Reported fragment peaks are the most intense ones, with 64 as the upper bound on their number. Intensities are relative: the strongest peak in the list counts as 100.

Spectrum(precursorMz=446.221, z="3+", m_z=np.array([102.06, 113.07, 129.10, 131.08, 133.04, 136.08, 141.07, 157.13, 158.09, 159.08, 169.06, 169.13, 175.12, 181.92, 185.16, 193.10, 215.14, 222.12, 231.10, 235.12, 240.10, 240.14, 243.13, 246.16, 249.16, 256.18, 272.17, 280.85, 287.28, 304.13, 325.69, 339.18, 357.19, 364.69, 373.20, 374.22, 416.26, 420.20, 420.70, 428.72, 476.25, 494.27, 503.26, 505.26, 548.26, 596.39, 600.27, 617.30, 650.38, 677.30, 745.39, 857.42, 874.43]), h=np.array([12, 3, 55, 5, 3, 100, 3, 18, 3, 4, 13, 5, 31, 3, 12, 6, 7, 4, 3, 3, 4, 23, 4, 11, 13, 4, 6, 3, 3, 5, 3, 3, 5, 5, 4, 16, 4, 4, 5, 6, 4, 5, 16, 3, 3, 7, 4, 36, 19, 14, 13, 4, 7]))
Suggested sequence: EGYLEKNEQAR 99%
PTMs: none
Elemental formula: C56H89N17O21
Calculated monoisotopic mass: 1335.6419 Da
Explained intensity: 55%
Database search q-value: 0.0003
Taxon: Neurospora crassa
Precursor neutral mass: 1335.641 Da
Peak labels: 102.06 a1+; 136.08 imm. Y; 158.09 y1-NH3+; 159.08 a2+; 169.06 b2-H2O+; 175.12 y1+; 215.14 int. LE-CO; 243.13 int. LE; 246.16 y2+; 357.19 y3-NH3+; 364.69 y6-NH3++; 373.20 y6++; 374.22 y3+; 428.72 y7-H2O++; 494.27 y8++; 503.26 y4+; 600.27 y5-NH3+; 617.30 y5+; 745.39 y6+; 857.42 y7-NH3+; 874.43 y7+

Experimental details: organism=Neurospora crassa. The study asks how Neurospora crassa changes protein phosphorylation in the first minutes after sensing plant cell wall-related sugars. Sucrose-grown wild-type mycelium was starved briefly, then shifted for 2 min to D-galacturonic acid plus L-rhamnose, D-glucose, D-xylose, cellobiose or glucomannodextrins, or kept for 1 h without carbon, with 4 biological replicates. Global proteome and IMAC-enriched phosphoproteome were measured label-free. Sample details: strain: FGSC 2489; genotype: wild type; medium: Vogel's salts, pre-grown on 2% sucrose; treatment: cellobiose; dose: 0.5%; time: 2 minute. For digestion, trypsin was used. Recorded on Q Exactive.